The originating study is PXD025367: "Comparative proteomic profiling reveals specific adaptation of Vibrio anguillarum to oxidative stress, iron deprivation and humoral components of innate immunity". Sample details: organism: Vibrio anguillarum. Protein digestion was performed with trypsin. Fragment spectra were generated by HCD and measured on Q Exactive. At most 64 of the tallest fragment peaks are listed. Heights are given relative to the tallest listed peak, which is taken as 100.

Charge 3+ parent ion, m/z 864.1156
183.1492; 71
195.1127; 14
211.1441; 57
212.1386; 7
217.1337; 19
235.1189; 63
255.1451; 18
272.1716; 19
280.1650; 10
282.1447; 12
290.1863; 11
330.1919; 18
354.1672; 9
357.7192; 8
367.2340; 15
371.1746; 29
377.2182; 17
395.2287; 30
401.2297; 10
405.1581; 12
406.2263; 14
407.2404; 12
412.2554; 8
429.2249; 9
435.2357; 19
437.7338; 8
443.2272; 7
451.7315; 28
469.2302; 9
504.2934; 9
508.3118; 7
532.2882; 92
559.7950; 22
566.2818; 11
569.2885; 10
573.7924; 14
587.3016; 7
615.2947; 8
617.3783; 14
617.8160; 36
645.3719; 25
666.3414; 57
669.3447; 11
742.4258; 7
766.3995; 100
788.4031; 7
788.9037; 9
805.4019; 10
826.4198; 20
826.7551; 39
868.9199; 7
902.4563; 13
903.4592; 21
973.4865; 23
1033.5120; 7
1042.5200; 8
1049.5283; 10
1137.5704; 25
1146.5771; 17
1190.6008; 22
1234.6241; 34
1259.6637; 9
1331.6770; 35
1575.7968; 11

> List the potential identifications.
#1 IPPSIHPLC(+57.02)PFPPPHHPHPYPR - 99%

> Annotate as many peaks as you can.
ion	m/z
y6+	766.3995
y4+	532.2882
a2+	183.1492
internal-HP	235.1189
b2+	211.1441
y11++	666.3414
y21+++ isotope	826.7551
y10++	617.8160
y11+	1331.6770
y10+	1234.6241
b4+	395.2287
internal-PLC(+57.02)	371.1746
b6+	645.3719
y9+	1137.5704
y16++	973.4865
y20++	1190.6008
y7+	903.4592
y21+++	826.4198
y2+	272.1716
y3+	435.2357
y2-NH3+	255.1451
b4-H2O+	377.2182
a4+	367.2340
a6+	617.3783
internal-PP	195.1127
internal-PPS	282.1447
internal-C(+57.02)PF	405.1581
y5+	669.3447
b3-H2O+	290.1863
y13+	1575.7968
internal-PPPHH	566.2818
y9++	569.2885
internal-PPHH	469.2302
y13++ isotope	788.9037
internal-PPPH	429.2249
b11+	1259.6637
internal-PLC(+57.02)PF	615.2947
y13++	788.4031
y17-NH3++	1033.5120
b5+	508.3118
b7+	742.4258